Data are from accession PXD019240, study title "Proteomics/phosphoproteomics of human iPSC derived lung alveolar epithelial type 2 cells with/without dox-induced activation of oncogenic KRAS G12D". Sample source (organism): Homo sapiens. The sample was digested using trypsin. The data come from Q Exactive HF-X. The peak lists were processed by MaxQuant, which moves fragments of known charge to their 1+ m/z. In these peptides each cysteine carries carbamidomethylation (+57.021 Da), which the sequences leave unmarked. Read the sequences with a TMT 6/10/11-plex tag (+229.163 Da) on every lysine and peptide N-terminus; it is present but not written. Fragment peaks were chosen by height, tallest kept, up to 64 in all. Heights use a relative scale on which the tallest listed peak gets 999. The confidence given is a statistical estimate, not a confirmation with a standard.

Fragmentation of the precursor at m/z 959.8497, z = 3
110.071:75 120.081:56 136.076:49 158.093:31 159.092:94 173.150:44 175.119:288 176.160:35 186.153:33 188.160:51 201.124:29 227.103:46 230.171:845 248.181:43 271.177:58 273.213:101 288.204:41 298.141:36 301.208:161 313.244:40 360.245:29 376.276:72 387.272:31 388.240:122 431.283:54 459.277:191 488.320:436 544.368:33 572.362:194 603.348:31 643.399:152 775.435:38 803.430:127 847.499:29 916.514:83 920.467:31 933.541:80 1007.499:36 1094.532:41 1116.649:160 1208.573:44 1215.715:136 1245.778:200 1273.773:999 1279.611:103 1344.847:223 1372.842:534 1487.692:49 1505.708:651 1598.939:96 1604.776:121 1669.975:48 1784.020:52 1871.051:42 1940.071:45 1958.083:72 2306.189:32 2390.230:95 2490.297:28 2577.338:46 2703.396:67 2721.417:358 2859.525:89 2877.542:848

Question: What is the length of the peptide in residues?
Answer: It has 22 residues.

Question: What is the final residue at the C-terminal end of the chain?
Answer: R, arginine.

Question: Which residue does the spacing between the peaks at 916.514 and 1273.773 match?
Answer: Observed difference: 357.259. Matching residue: lysine (K) with a TMT 6/10/11-plex tag. Residue mass: 357.258.

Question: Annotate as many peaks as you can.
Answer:
m/z 175.119: y1 +R
m/z 288.204: y2 +I
m/z 387.272: y3 +V
m/z 488.320: y4 +T
m/z 603.348: y5 +D
m/z 920.467: y7 +WM
m/z 1007.499: y8 +S
m/z 1094.532: y9 +S
m/z 1208.573: y10 +N
m/z 1279.611: y11 +A
m/z 1505.708: y13 +PE
m/z 1604.776: y14 +V
m/z 2306.189: y18
m/z 2490.297: y20 +AL
m/z 2577.338: y21 +S
m/z 301.208: b1 +A
m/z 388.240: b2 +S
m/z 459.277: b3 +A
m/z 572.362: b4 +L
m/z 643.399: b5 +A
m/z 803.430: b6 +C
m/z 916.514: b7 +L
m/z 1273.773: b8 +K
m/z 1372.842: b9 +V
m/z 1598.939: b11 +PE
m/z 1669.975: b12 +A
m/z 1784.020: b13 +N
m/z 1871.051: b14 +S
m/z 1958.083: b15 +S
m/z 2390.230: b18 +WMD
m/z 158.093: y1-NH3
m/z 271.177: y2-NH3
m/z 1487.692: y13-H2O
m/z 1940.071: b15-H2O
m/z 273.213: a1
m/z 360.245: a2
m/z 431.283: a3
m/z 544.368: a4
m/z 775.435: a6
m/z 1245.778: a8
m/z 1344.847: a9
m/z 2877.542: precursor
m/z 201.124: TV internal
m/z 227.103: PE internal
m/z 298.141: PEA internal
m/z 159.092: immonium W
m/z 230.171: intact tag

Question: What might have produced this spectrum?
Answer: ASALACLKVPEANSSWMDTVIR
Posterior probability: 99%

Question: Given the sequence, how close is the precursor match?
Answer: Calculation gives m/z 959.8504, hence an error of -0.7 ppm.